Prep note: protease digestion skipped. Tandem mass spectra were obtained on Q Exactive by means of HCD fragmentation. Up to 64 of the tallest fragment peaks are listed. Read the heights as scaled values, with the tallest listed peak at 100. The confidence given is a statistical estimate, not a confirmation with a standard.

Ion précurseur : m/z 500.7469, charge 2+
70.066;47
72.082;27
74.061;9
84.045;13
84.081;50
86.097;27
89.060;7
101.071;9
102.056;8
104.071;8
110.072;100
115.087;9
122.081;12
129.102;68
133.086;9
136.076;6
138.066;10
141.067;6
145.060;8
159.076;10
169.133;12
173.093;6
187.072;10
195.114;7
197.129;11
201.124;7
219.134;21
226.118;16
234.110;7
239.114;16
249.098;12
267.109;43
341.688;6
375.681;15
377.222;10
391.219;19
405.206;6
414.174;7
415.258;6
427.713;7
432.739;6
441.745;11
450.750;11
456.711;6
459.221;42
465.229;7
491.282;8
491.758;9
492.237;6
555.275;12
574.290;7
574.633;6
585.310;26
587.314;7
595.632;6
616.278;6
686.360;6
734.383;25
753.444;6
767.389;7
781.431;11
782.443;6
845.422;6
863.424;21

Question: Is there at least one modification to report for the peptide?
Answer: None to report.

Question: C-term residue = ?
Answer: Alanine, i.e. A.

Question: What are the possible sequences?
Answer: HEFKPQSGA
Conf.: confident

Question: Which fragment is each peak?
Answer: 234.110 y3, 459.221 y5, 587.314 y6, 734.383 y7, 863.424 y8, 267.109 b2, 414.174 b3, 767.389 b6, 427.713 b7(2+), 845.422 y8-18, 249.098 b2-18, 375.681 b6-17(2+), 239.114 a2, 492.237 precursor-17(2+), 70.066 P immonium, 84.045 E-18 immonium, 84.081 K-17 immonium, 101.071 Q immonium, 102.056 E immonium, 110.072 H immonium

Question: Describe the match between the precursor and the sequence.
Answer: m/z calculated: 500.7460. Resulting error: +1.9 ppm.

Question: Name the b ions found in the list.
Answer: b2, b3, b6 and b7.

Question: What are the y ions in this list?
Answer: y3, y5, y6, y7 and y8.

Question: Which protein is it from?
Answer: Mitotic checkpoint serine/threonine-protein kinase BUB1 (BUB1, O43683), residues 413 to 421.